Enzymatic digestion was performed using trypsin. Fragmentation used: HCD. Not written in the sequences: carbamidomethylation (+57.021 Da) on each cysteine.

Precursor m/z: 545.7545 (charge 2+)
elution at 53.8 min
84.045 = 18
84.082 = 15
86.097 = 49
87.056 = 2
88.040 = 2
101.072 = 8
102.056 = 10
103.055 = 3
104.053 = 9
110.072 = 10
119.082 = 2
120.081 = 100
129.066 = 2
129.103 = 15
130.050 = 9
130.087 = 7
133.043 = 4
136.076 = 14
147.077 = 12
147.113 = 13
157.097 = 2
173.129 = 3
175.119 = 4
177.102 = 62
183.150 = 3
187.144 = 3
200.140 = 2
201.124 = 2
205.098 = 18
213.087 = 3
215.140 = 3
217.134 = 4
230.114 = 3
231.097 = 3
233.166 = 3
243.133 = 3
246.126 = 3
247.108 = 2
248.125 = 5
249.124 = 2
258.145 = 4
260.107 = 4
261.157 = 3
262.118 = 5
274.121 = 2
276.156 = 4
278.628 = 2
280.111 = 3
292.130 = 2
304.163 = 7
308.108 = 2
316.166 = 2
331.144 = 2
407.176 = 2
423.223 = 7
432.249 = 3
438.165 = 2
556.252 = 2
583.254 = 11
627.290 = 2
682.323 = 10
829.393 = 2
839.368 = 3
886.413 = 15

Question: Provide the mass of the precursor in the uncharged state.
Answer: 1089.494 Da, found by subtracting 1.00728 from the m/z and multiplying the difference by 2.

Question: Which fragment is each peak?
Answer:
ion	m/z
y1 +K	147.113
y2 +E	276.156
y3 +F	423.223
y4 +C	583.254
y4++	292.130
y5 +V	682.323
y6 +F	829.393
y7 +G	886.413
b2 +GF	205.098
b3 +G	262.118
y1-H2O	129.103
y1-NH3	130.087
y2-H2O	258.145
a2	177.102
int. VC	260.107
int. CF-CO	280.111
int. CF	308.108
int. FVC	407.176
E-H2O immonium	84.045
K-NH3 immonium	84.082
E immonium	102.056
F immonium	120.081
C(cam) immonium	133.043

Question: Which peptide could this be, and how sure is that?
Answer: GFGFVCFEK, high